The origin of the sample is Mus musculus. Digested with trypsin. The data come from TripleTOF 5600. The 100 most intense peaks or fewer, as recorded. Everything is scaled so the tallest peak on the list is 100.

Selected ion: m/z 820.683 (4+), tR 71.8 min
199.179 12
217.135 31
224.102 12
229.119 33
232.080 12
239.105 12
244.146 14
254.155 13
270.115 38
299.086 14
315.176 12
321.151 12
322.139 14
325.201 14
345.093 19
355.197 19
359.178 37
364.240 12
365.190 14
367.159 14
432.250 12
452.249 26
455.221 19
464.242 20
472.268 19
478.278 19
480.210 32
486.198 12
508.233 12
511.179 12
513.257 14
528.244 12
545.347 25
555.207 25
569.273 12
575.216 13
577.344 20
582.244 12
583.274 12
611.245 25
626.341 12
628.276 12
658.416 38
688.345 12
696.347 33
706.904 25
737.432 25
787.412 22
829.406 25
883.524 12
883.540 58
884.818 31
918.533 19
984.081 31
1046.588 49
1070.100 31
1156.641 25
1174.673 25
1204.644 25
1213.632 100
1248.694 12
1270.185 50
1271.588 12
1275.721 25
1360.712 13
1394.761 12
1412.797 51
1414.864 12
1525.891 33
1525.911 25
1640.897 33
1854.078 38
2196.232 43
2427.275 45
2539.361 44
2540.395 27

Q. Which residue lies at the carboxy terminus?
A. Residue: arginine (R).

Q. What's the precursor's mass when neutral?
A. Evaluating 4 × (m/z − 1.00728) gives 3278.703 Da.

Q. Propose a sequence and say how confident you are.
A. DGPLNMILDDGGDLTNLIHTKYPQLLSGIR 99%

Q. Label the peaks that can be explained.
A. y22^2+ 1213.632 | y8 883.540 | y12 1412.797 | y23^2+ 1270.185 | y9 1046.588 | y23 2539.361 | y20 2196.232 | y6 658.416 | y16 1854.078 | internal LD 229.119 | y13 1525.891 | b5-NH3 480.210 | y24^3+ 884.818 | y17^2+ 984.081 | y19^2+ 1070.100 | y5 545.347 | y12^2+ 706.904 | y11 1275.721 | y22-H2O^2+ 1204.644 | b6-NH3 611.245 | y10 1174.673 | y16-H2O^2+ 918.533 | internal NLIH 478.278 | b6 628.276 | y4 432.250

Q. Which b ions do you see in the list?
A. b6.